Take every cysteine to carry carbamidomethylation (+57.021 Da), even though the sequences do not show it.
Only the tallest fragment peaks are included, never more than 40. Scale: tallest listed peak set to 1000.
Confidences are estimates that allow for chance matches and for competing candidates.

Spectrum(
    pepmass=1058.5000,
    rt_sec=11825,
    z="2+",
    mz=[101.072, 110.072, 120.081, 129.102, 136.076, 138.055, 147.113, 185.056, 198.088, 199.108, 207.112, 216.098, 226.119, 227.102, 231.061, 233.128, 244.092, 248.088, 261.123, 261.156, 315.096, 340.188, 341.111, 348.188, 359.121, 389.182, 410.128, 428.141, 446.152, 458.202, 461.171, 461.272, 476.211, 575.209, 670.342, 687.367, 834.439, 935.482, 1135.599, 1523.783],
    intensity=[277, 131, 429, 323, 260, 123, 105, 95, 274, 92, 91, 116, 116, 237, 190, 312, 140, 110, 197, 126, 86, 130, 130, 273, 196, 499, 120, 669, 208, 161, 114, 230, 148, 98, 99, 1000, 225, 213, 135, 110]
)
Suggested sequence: DDQSFPYQSITFPELSNK
Confidence: secure, 99%
Molecular formula: C95H138N22O33 | Calculated monoisotopic mass: 2114.9797 Da | Mass error: +2.7 ppm | Cleavages seen: 12 of 17
Marked peaks: 101.07 = imm. Q | 120.08 = imm. F | 129.10 = y1-H2O | 136.08 = imm. Y | 147.11 = y1 | 198.09 = int(QS-H2O) | 199.11 = int(PE-CO) | 216.10 = int(QS) | 227.10 = int(PE) | 231.06 = b2 | 233.13 = int(PY-CO) | 244.09 = int(DQ) | 261.12 = int(PY) | 261.16 = y2 | 340.19 = int(PEL) | 341.11 = b3-H2O | 348.19 = y3 | 359.12 = b3 | 389.18 = int(PYQ) | 428.14 = b4-H2O | 446.15 = b4 | 461.27 = y4 | 476.21 = int(PYQS) | 575.21 = b5-H2O | 670.34 = y6-NH3 | 687.37 = y6 | 834.44 = y7 | 935.48 = y8 | 1135.60 = y10 | 1523.78 = y13

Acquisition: The origin of the sample is Homo sapiens. Experimental condition: material: peripheral blood mononuclear cells; treatment: inflammatory stimulation plus dexamethasone; extract: cytoplasmic proteins. Fragmentation | HCD.